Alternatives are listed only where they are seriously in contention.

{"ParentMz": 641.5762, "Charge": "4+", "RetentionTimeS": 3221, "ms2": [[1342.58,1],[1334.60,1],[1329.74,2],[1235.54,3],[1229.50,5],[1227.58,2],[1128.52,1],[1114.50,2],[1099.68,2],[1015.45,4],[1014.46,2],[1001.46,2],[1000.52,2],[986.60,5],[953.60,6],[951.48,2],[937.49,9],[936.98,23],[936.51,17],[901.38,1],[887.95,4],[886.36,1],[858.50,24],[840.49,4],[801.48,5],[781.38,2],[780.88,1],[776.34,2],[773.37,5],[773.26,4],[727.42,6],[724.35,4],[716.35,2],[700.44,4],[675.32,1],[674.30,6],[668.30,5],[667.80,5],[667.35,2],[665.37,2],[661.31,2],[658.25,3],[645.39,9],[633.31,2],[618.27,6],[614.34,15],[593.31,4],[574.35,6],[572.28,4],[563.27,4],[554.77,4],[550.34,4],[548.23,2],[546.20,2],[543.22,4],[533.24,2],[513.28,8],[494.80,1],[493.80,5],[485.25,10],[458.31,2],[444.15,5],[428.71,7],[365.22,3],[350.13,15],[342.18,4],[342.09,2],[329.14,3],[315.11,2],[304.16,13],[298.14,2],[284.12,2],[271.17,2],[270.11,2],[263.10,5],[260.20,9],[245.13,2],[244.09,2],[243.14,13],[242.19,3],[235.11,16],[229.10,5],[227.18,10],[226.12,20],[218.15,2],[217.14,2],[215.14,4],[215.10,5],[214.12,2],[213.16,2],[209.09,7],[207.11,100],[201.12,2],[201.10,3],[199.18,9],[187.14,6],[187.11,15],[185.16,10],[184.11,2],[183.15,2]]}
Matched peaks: y2 (260.20) | y3(2+) (187.14) | y6 (574.35) | y7 (645.39) | y9 (801.48) | y10 (858.50) | y11 (986.60) | y11(2+) (493.80) | y12 (1099.68) | y12(2+) (550.34) | y14 (1329.74) | y14(2+) (665.37) | y18(2+) (887.95) | y20(2+) (1000.52) | y20(3+) (667.35) | b2 (235.11) | b3 (350.13) | y2-18 (242.19) | y10-18 (840.49) | a2 (207.11) | int GGV (214.12) | int KGG (243.14) | int PGC[+57.0215] (315.11) | int DVN (329.14) | int PGC[+57.0215]E (444.15) | int PGC[+57.0215]EV (543.22) | int PGC[+57.0215]EVD (658.25)
First choice: SFDVNKPGC[+57.0215]EVDDLKGGVAGGSILK as its M+1 isotope
Confidence: probable
Other possibilities: none in contention
Molecular formula: C110H180N30O38S | Calculated monoisotopic mass: 2561.2796 Da | Explained intensity: 43% | Neutral mass: 2562.276 Da (M+1 peak) | Order taken from the database: S1-F2, V4-N5, K6-P7, G8-V11, G17-V18, G20-S22, L24-K25

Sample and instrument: The sample material stems from Homo sapiens. The protein sample was treated with trypsin for digestion. The spectra were recorded with HCD fragmentation.